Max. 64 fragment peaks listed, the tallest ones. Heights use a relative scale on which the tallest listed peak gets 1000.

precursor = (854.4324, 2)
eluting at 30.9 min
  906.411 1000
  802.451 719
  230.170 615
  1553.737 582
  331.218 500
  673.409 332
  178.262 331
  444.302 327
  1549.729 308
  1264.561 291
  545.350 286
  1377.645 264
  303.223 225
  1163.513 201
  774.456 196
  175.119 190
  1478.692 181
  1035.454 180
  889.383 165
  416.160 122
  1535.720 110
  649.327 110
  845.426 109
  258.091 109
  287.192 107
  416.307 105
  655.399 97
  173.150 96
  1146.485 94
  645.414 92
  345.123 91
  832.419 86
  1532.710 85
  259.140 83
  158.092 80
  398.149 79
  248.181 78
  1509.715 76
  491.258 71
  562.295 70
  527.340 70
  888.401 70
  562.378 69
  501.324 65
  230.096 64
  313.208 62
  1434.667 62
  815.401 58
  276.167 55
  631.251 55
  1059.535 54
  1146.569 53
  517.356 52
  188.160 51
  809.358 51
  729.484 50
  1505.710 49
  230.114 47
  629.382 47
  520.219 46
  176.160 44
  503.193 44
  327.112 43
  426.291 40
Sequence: [TMT6plex]-TLTQEPC[Carbamidomethyl]SASQTR
Assignment confidence: confident
Modified residues: a TMT 6/10/11-plex tag on the N-terminus and carbamidomethylation on C7 | Chemical formula: C66[13C]4H119N20[15N]O26S | Mass error: +2.5 ppm | Intensity explained: 73% | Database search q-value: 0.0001 | Precursor neutral mass: 1706.850 Da | Order not shown by the fragments: S10-Q11
Fragment ions: 158.092 -> y1-NH3 | 175.119 -> y1 | 230.096 -> int. PC[Carbamidomethyl]-CO | 230.114 -> int. TQ | 230.170 -> tag ion | 258.091 -> int. PC[Carbamidomethyl] | 259.140 -> y2-NH3 | 276.167 -> y2 | 303.223 -> a1 | 327.112 -> int. PC[Carbamidomethyl]S-H2O | 331.218 -> b1 | 345.123 -> int. PC[Carbamidomethyl]S | 416.160 -> int. PC[Carbamidomethyl]SA | 416.307 -> a2 | 426.291 -> b2-H2O | 444.302 -> b2 | 491.258 -> y4 | 503.193 -> int. PC[Carbamidomethyl]SAS | 517.356 -> a3 | 527.340 -> b3-H2O | 545.350 -> b3 | 562.295 -> y5 | 631.251 -> int. PC[Carbamidomethyl]SASQ | 645.414 -> a4 | 649.327 -> y6 | 655.399 -> b4-H2O | 673.409 -> b4 | 774.456 -> a5 | 802.451 -> b5 | 809.358 -> y7 | 845.426 -> prec-H2O 2+ | 888.401 -> y8-H2O | 889.383 -> y8-NH3 | 906.411 -> y8 | 1035.454 -> y9 | 1059.535 -> b7 | 1146.485 -> y10-NH3 | 1146.569 -> b8 | 1163.513 -> y10 | 1264.561 -> y11 | 1377.645 -> y12

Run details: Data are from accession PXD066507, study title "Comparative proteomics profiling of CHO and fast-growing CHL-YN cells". Source organism: Cricetulus griseus. Recorded for this sample: tmt channels: CHO-K1-IgG cells, CHL-YN-IgG cells, lung tissue (triplicates); fraction: 24. For digestion, trypsin was used. These are HCD spectra acquired on Orbitrap Fusion Lumos.